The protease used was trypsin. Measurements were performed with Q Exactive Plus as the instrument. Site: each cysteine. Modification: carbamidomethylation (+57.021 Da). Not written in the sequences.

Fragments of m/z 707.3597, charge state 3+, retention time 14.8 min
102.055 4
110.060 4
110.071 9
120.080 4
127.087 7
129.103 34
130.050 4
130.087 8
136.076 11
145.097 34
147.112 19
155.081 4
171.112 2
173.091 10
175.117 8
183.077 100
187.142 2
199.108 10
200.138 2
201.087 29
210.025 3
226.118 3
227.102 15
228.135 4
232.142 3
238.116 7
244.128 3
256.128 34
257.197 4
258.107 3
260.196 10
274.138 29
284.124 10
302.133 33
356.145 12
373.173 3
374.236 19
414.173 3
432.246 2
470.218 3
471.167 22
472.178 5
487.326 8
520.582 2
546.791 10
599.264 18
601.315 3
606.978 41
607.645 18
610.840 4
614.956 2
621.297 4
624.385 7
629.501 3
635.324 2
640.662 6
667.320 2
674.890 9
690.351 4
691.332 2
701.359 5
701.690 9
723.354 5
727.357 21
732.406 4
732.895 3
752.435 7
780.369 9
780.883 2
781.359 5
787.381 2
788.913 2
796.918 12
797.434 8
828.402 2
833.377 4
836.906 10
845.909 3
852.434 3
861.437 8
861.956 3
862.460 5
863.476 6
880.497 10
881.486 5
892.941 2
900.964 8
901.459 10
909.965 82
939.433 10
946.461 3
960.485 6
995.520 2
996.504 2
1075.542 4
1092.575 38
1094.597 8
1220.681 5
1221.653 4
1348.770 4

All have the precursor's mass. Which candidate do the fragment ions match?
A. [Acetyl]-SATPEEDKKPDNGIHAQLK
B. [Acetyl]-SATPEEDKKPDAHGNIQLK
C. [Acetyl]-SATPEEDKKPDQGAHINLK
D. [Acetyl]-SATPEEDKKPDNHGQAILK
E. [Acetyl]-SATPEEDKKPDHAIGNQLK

Pick C, [Acetyl]-SATPEEDKKPDQGAHINLK. Per candidate, the matched b and y ions number 18 for A, 18 for B, 22 for C, 19 for D and 18 for E.

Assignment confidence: 99%
Fragment annotation: 183.077 b2-18, 909.965 y16(2+), 606.978 y16(3+), 1092.575 y10, 129.103 y1-18, 302.133 b3, 274.138 a3, 201.087 b2, 471.167 int. PEED, 727.357 int. PEEDKK, 147.112 y1, 374.236 y3, 599.264 int. PEEDK, 227.102 int. PE, 356.145 int. PEE, 796.918 y14(2+), 546.791 y10(2+), 199.108 int. TP, 173.091 a2, 901.459 y16-17(2+), 260.196 y2, 284.124 b3-18, 880.497 y8, 674.890 y12(2+), 701.690 prec-17(3+), 110.071 immonium H, 861.437 y15(2+), 130.087 y1-17, 900.964 y16-18(2+), 487.326 y4, 752.435 y7, 624.385 y5, 640.662 y17(3+), 960.485 y17(2+), 863.476 y8-17, 701.359 prec-18(3+), 1220.681 y11, 257.197 int. KK, 130.050 b1, 1348.770 y12, 102.055 a1, 732.406 y13(2+), 228.135 int. IN, 610.840 y11(2+), 1075.542 y10-17, 852.434 y15-18(2+), 244.128 int. DK, 373.173 int. EDK, 995.520 y9, 171.112 int. TP-28, 200.138 int. IN-28, 432.246 y8-17(2+)